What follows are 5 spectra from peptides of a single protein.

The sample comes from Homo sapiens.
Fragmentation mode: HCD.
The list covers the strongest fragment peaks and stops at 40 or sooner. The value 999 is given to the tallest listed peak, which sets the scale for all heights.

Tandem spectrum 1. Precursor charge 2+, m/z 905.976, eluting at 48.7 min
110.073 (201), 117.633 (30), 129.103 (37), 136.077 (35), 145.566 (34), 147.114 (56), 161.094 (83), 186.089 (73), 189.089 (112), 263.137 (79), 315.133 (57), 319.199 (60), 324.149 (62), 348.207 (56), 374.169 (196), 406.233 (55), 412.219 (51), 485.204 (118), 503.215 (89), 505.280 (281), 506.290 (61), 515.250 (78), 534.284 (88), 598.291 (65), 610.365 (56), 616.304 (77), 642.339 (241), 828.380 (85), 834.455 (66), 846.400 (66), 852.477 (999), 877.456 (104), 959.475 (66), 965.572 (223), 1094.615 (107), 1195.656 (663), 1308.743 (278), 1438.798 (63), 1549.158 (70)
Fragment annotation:
  110.073 imm. H
  129.103 y1-H2O
  147.114 y1
  161.094 a2
  186.089 internal-GQ
  189.089 b2
  315.133 internal-GQE
  319.199 y3
  324.149 internal-HW
  348.207 internal-PIH
  374.169 b4
  485.204 b5-H2O
  503.215 b5
  505.280 y4
  534.284 internal-PIHW
  598.291 b6-H2O
  616.304 b6
  642.339 y5
  828.380 b8-H2O
  834.455 y7-H2O
  846.400 b8
  852.477 y7
  959.475 b9
  965.572 y8
  1094.615 y9
  1195.656 y10
  1308.743 y11
Ranking:
1) TSGQELTEIPIHWTAK - 0.99

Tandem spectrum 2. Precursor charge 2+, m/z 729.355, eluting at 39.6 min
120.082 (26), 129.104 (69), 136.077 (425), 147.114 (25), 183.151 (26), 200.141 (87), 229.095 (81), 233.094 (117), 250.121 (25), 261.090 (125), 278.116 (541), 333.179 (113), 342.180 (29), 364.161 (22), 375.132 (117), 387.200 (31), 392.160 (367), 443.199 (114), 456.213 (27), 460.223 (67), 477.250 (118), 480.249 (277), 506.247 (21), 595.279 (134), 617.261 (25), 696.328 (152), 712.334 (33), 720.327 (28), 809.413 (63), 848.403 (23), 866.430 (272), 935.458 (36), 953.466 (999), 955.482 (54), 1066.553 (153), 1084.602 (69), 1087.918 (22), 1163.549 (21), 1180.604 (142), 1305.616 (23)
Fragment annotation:
  120.082 imm. F
  129.104 y1-H2O
  136.077 imm. Y
  147.114 y1
  229.095 internal-NN
  250.121 a2
  261.090 b2-NH3
  278.116 b2
  333.179 y3
  342.180 internal-NNI
  364.161 a3
  375.132 b3-NH3
  392.160 b3
  480.249 y4
  595.279 y5
  696.328 y6
  809.413 y7
  866.430 y8
  935.458 y9-H2O
  953.466 y9
  1066.553 y10
  1180.604 y11
Ranking:
1) YNNISGLTDFGEK - 0.99

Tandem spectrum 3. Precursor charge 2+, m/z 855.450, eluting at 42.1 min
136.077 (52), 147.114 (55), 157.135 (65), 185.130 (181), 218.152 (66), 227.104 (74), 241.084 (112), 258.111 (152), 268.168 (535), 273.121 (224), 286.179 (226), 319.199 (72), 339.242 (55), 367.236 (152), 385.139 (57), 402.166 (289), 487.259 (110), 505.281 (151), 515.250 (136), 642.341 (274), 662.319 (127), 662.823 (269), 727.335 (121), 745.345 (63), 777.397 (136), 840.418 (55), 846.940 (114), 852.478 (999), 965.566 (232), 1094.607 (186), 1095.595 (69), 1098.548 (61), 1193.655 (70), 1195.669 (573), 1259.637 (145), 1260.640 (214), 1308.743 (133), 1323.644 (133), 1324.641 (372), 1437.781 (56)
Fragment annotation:
  147.114 y1
  218.152 y2
  258.111 internal-QE
  273.121 b3
  319.199 y3
  385.139 b4-NH3
  402.166 b4
  505.281 y4
  515.250 b5
  642.341 y5
  727.335 b7-H2O
  745.345 b7
  840.418 b8-H2O
  846.940 precursor-NH3++
  852.478 y7
  965.566 y8
  1094.607 y9
  1308.743 y11
  1437.781 y12
Ranking:
1) SGQELTEIPIHWTAK - 0.99

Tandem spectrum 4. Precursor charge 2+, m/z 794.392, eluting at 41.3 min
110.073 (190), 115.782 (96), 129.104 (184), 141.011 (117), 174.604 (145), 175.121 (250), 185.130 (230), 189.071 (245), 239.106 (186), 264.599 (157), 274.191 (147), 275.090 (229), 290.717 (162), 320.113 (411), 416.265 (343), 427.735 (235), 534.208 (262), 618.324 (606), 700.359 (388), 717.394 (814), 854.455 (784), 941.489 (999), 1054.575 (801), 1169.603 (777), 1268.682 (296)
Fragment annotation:
  110.073 imm. H
  175.121 y1
  189.071 b2
  320.113 b3
  416.265 y4
  427.735 y8++
  534.208 b5
  618.324 y6
  700.359 y13++
  717.394 y7
  854.455 y8
  941.489 y9
  1054.575 y10
  1169.603 y11
  1268.682 y12
Ranking:
1) GMMVDLSHVSDAVAR - 0.99

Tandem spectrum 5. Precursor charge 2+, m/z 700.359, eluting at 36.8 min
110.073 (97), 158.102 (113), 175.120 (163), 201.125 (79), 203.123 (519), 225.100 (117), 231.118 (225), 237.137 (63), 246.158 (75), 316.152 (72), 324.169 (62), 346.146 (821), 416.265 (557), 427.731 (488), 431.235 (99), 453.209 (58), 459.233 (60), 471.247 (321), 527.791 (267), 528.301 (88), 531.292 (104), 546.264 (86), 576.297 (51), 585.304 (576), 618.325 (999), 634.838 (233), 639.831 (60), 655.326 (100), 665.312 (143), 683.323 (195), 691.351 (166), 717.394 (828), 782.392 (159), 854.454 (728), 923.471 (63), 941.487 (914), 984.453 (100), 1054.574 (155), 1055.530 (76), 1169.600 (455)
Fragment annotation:
  110.073 imm. H
  175.120 y1
  201.125 internal-LS
  203.123 a2
  225.100 internal-SH
  231.118 b2
  237.137 internal-HV
  246.158 y2
  316.152 internal-DLS
  324.169 internal-SHV
  346.146 b3
  416.265 y4
  427.731 y8++
  431.235 a4
  453.209 internal-DLSH
  459.233 b4
  471.247 y9++
  527.791 y10++
  531.292 y5
  546.264 b5
  576.297 y11-H2O++
  585.304 y11++
  618.325 y6
  634.838 y12++
  655.326 a6
  665.312 b6-H2O
  683.323 b6
  691.351 precursor-H2O++
  717.394 y7
  782.392 b7
  854.454 y8
  923.471 y9-H2O
  941.487 y9
  984.453 b9
  1054.574 y10
  1169.600 y11
Ranking:
1) MVDLSHVSDAVAR - 0.99

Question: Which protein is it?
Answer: Dipeptidase 2 (DPEP2, Q9H4A9).

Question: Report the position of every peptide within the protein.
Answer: YNNISGLTDFGEK (233-245), GMMVDLSHVSDAVAR (254-268), MVDLSHVSDAVAR (256-268), TSGQELTEIPIHWTAK (440-455), SGQELTEIPIHWTAK (441-455).

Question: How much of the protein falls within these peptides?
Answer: Together they cover 44 out of 486 residues (9%).